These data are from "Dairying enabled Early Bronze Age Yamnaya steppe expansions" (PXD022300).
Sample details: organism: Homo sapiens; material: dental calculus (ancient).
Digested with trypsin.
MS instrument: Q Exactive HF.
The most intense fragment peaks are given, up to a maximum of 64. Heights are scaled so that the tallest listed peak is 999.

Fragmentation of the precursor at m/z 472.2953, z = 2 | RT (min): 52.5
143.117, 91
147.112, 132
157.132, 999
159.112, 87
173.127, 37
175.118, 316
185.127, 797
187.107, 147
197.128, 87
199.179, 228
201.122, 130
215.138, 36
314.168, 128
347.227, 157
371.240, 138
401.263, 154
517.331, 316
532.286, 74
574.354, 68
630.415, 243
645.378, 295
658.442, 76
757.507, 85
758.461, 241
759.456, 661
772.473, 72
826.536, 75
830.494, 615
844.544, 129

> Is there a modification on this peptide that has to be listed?
No reportable modification.

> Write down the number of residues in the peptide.
Number of residues: 9.

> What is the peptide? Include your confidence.
- LAELGLSLK - almost certain, 99%

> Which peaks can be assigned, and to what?
y1	147.11
a2	157.13
int(LS-CO)	173.13
b2	185.13
int(LS)	201.12
b3	314.17
y3	347.23
y5	517.33
y6	630.42
y7	759.46
y8	830.49